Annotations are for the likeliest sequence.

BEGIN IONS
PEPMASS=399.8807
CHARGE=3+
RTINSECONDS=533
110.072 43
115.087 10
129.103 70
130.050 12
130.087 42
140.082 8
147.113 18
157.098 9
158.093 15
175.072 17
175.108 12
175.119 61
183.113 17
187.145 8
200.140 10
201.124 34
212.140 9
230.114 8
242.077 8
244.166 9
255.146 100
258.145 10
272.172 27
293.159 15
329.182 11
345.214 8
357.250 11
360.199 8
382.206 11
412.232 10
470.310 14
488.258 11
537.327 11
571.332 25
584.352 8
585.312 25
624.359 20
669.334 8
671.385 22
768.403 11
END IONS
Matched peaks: 110.07 [imm. H], 129.10 [y1-H2O], 130.09 [y1-NH3], 147.11 [y1], 175.11 [a2], 258.15 [y2-NH3], 412.23 [y3], 669.33 [y5], 768.40 [y6]
Assignment: TTQVVQEHQK
Estimated probability: 90%
PTMs: none
Formula: C50H84N16O18
Monoisotopic mass: 1196.6149 Da
Precursor mass error: +4.4 ppm
Explained intensity: 28%
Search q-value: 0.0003
Organism: Mus musculus
Measured neutral mass: 1196.620 Da
Stretches of unproven order: T1-V4, Q6-E7, H8-Q9

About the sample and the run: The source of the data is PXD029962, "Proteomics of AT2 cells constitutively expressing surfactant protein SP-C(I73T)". The sample material stems from Mus musculus. Sample conditions: strain: C57BL/6J; material: isolated lung alveolar type 2 cells; genotype: Sftpc I73T knock-in (I73T/CreERT). The proteins underwent trypsin digestion. Fragmentation by HCD; spectra measured on Q Exactive HF.